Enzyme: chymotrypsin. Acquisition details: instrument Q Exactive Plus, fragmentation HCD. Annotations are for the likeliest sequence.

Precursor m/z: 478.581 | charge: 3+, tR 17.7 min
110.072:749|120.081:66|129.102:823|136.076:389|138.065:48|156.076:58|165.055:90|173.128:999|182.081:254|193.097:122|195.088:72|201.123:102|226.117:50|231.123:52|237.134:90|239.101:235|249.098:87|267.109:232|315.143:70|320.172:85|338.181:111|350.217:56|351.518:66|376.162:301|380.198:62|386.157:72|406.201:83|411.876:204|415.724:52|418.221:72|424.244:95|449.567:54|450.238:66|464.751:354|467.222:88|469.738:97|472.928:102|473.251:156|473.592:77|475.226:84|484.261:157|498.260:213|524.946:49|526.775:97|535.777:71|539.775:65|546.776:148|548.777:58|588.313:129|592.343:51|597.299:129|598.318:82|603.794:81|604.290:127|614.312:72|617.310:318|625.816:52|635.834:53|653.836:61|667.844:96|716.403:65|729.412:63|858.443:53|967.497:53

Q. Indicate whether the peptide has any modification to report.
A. No modification to report.

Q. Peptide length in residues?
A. It contains 12 residues.

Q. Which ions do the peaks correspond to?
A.
110.072: immonium H
136.076: immonium Y
173.128: a2
182.081: y1
195.088: internal HG
201.123: b2
237.134: internal VH
239.101: y2
249.098: internal HE-H2O
267.109: internal HE
320.172: b3-H2O
338.181: b3
350.217: internal IVH
376.162: y3
411.876: y10+++
415.724: y7++
449.567: y11+++
467.222: b4
475.226: y4
484.261: y8++
539.775: y9-H2O++
548.777: y9++
588.313: y5
598.318: b10++
604.290: b5
617.310: y10++
716.403: y6
967.497: y8

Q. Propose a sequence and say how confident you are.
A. SLHEHNKIVHGY
Confidence: high